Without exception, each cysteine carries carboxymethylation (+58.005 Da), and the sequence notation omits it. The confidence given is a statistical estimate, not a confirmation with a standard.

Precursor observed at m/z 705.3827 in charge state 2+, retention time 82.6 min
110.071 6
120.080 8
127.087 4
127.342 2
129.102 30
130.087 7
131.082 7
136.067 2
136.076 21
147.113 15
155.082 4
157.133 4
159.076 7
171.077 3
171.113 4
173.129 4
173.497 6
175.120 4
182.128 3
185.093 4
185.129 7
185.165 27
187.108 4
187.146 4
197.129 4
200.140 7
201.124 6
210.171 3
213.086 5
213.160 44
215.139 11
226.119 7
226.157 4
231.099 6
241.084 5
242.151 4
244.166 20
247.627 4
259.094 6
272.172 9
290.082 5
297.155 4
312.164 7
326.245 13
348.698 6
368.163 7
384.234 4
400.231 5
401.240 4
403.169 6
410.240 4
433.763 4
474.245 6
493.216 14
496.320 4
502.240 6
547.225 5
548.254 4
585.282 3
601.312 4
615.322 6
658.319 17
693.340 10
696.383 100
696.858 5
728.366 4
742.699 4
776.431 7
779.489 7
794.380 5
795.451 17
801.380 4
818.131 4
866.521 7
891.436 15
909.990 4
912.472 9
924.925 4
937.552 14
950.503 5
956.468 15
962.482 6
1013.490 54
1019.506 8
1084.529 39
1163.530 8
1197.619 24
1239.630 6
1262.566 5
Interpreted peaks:
175.120,y1 +R
272.172,y2 +P
400.231,y3 +Q
696.383,y6 +PQA
348.698,y6++
795.451,y7 +V
956.468,y8 +C
1013.490,y9 +G
1084.529,y10 +A
1197.619,y11 +L
213.160,b2 +IV
326.245,b3 +L
615.322,b6 +AGC
185.165,a2
157.133,LA-CO internal
185.129,LA internal
197.129,VP internal
226.119,PQ internal
242.151,LAG internal
290.082,AGC internal
297.155,PQA internal
403.169,LAGC internal
Candidate peptides:
* IVLAGCVPQAQPR, probability 0.99
Theoretical neutral mass: 1408.7497 Da; Mass error: +0.8 ppm; Backbone bonds with an ion: 9 of 12; Precursor neutral mass: 1408.751 Da

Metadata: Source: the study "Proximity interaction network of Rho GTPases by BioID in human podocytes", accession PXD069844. Sample from Homo sapiens. Conditions of this sample: material: immortalized podocytes, streptavidin pulldown; treatment: BioID bait Cdc42; genotype: wild type. Digestion of the proteins employed trypsin. MS/MS acquired on Orbitrap Fusion.